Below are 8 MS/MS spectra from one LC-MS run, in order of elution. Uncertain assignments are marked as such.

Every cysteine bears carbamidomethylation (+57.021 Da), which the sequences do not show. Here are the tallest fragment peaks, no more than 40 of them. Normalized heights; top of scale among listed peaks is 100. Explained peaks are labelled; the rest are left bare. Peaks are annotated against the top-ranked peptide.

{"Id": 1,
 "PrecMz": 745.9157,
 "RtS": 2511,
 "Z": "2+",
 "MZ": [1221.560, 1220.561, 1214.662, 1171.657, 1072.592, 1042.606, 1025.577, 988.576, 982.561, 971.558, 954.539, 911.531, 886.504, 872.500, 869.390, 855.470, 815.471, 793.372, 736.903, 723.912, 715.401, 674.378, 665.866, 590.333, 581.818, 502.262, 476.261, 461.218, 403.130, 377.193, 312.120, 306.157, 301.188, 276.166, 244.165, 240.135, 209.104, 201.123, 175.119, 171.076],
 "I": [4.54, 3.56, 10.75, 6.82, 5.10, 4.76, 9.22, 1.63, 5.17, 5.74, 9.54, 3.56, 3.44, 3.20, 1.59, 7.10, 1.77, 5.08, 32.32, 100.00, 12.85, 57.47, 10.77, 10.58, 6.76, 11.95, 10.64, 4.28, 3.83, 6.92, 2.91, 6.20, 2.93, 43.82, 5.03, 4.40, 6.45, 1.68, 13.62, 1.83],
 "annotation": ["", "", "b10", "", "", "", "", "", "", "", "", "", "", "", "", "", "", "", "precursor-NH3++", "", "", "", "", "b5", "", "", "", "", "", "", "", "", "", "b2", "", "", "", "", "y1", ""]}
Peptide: KFINSHFVLQTR picked at isotope +1 (confidence 20%) or M[Oxidation]PTRQAIRMLTR picked at isotope +1 (confidence 5%) or something unlisted (confidence 75%)

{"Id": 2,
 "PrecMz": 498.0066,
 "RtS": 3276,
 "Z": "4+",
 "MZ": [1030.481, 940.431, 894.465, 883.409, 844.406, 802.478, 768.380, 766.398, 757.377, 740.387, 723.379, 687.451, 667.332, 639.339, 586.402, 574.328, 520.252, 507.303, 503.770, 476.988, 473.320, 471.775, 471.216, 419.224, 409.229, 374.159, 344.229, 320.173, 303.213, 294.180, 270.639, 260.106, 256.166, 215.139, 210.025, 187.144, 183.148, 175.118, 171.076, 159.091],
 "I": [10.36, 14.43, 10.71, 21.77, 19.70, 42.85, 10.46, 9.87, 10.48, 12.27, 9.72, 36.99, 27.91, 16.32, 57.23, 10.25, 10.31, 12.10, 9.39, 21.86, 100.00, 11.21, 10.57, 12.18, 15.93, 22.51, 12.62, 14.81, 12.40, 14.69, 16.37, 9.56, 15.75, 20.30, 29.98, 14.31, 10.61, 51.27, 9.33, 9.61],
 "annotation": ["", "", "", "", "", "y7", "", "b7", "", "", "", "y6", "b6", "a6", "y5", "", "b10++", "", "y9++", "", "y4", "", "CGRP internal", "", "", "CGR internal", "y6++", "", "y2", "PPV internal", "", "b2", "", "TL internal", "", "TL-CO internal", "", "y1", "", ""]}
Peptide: VCGRPPVTDGM[Oxidation]DTLGLKR picked at isotope +1 (confidence 99%)
Chemical formula: C82H142N26O27S2 | Explained intensity: 61% | Backbone bonds with an ion: 11 of 17

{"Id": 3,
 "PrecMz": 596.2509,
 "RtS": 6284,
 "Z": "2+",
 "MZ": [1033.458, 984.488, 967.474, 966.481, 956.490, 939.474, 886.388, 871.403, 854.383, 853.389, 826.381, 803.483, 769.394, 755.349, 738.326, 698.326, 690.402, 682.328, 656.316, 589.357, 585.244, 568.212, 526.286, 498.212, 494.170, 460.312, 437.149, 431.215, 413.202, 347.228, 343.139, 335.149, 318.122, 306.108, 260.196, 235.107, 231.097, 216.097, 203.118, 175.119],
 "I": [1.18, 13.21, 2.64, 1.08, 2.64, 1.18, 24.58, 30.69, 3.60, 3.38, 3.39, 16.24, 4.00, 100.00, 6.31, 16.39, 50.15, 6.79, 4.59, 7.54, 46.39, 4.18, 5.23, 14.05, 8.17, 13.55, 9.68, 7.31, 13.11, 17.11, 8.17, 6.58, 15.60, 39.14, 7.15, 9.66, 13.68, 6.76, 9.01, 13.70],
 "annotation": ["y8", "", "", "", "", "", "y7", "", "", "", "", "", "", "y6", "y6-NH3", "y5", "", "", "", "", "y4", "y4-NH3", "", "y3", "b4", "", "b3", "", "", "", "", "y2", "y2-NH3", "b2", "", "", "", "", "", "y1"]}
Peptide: [Carbamyl]-DFMGLSYCR (confidence 90%)
Chemical formula: C50H74N14O16S2 | Precursor error: +2.0 ppm | Explained intensity: 54% | Backbone bonds with an ion: 8 of 8

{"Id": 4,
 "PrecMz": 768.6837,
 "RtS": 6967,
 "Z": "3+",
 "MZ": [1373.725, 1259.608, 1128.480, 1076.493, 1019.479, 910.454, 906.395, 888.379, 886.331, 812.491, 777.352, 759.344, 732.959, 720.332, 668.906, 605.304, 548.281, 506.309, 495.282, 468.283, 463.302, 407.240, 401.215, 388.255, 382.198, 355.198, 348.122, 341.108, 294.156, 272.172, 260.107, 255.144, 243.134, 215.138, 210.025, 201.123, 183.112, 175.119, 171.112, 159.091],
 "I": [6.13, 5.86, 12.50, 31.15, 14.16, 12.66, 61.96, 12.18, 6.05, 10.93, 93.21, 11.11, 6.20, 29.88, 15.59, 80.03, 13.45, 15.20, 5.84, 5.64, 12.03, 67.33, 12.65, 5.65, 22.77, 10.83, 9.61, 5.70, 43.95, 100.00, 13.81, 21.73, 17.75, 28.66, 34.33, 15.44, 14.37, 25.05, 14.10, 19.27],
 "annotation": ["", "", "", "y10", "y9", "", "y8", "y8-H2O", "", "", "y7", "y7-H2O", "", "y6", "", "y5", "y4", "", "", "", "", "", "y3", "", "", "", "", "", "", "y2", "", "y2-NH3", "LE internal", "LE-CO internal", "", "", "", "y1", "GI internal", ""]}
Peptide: AFGYNSDMLEVGIEGN[Deamidated]GFEPR picked at isotope +1 (confidence 90%)
Chemical formula: C101H147N25O35S | Explained intensity: 60% | Backbone bonds with an ion: 10 of 20

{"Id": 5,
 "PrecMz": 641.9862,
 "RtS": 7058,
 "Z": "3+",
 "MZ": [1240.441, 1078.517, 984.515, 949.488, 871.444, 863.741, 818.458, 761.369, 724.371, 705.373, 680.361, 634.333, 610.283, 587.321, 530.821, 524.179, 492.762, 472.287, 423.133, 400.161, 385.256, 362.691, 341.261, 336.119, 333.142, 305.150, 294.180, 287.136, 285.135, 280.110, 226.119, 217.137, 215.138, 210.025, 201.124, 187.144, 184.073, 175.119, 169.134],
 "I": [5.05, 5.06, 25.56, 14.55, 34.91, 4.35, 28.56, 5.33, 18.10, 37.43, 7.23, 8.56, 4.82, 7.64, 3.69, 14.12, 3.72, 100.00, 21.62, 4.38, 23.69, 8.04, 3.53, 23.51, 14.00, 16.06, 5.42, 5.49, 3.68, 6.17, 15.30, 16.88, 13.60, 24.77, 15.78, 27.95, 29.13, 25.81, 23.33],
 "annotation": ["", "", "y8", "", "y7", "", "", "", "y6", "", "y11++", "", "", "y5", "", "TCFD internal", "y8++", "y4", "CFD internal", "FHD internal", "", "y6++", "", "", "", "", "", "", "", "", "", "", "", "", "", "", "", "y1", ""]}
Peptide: GVFTCFDILFHDPTVR (confidence 90%)
Chemical formula: C89H130N22O24S | Precursor error: +1.0 ppm | Explained intensity: 41% | Backbone bonds with an ion: 7 of 15 | Termini: one end was not made by the enzyme

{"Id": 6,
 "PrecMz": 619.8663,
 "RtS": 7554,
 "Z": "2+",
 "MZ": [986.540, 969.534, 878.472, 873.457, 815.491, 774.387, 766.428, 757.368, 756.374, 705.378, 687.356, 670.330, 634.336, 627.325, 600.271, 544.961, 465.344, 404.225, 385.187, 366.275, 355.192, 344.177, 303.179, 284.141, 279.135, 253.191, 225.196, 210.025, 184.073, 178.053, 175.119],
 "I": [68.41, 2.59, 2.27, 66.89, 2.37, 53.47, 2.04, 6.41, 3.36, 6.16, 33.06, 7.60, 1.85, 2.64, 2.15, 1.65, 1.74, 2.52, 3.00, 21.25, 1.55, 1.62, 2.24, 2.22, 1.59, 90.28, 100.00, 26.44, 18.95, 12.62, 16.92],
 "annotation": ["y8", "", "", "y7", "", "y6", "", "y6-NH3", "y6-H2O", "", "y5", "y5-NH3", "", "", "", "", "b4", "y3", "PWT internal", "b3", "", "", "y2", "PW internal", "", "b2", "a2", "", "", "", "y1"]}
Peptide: [Delta:H(2)C(2)]-LLIVSPWTQR (confidence 85%) or something unlisted (confidence 15%)
Precursor error: -0.2 ppm | Explained intensity: 85% | Backbone bonds with an ion: 7 of 9

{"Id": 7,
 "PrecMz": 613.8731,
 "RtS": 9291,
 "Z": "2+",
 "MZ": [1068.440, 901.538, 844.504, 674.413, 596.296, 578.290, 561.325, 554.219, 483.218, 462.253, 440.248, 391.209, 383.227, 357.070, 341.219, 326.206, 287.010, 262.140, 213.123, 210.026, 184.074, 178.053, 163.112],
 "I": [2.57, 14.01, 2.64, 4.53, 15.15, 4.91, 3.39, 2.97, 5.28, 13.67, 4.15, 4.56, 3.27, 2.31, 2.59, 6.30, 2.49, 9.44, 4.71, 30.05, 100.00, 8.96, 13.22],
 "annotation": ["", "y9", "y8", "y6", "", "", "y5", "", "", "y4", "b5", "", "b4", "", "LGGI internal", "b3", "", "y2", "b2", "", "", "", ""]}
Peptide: [Formyl]-LALGGILVSLDK (confidence 90%)
Chemical formula: C56H99N13O17 | Precursor error: +2.8 ppm | Explained intensity: 26% | Backbone bonds with an ion: 8 of 11

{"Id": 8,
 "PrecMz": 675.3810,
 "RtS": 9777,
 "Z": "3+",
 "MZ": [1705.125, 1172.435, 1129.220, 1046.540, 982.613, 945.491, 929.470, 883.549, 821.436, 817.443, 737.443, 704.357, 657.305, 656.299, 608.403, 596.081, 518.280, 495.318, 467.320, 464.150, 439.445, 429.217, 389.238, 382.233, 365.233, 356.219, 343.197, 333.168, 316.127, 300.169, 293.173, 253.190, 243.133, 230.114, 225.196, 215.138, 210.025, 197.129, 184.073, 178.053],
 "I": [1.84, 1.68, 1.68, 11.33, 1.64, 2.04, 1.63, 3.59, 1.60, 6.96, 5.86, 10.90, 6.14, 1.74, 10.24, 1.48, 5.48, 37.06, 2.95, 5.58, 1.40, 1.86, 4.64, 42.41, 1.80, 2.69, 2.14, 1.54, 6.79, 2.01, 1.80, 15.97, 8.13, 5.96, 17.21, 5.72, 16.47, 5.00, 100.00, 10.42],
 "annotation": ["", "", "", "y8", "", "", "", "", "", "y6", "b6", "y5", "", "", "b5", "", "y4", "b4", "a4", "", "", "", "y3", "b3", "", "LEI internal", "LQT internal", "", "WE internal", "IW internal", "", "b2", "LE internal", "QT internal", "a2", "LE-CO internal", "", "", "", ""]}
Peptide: [Delta:H(2)C(2)]-ILEIIELQTQIWELEK (confidence 90%)
Precursor error: -1.5 ppm | Explained intensity: 54% | Backbone bonds with an ion: 10 of 15

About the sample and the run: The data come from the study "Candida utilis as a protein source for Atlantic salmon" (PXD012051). Sampled organism(s): Salmo salar. The sample: material: blood plasma. Digestion protease: trypsin. The mass spectrometer was Q Exactive.